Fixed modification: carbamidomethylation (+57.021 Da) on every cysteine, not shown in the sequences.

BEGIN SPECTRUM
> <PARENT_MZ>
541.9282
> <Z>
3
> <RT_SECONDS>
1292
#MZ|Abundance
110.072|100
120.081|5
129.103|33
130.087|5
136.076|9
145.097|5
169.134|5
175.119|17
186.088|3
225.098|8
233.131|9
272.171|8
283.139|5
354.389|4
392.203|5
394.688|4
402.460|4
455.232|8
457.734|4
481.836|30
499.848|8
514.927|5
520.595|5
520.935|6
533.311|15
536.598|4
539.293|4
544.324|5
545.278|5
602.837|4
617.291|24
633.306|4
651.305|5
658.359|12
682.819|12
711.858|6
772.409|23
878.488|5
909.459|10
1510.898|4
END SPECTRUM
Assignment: HSTEM(ox)LHNLNQQR
ID confidence: very strong
Elemental formula: C65H106N24O23S
Theoretical neutral mass: 1622.7583 Da
Intensity explained: 44%
Bonds covered: 6 of 12
From protein: POZ-, AT hook-, and zinc finger-containing protein 1 (PATZ1, Q9HBE1)
Protein's organism: Homo sapiens
Matched peaks: 110.072 -> immonium H | 772.409 -> y6 | 175.119 -> y1 | 658.359 -> y5 | 909.459 -> y7 | 455.232 -> y7^2 | 225.098 -> b2 | 545.278 -> y4 | 520.595 -> parent-CH4SO^3 | 651.305 -> b6-CH4SO

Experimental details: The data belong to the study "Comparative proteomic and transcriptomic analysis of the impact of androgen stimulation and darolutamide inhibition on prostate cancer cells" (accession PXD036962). The sample derives from Homo sapiens. Recorded for this sample: strain: VCaP; material: prostate cancer cell line. Digestion protease: trypsin. These are HCD spectra acquired on Q Exactive Plus.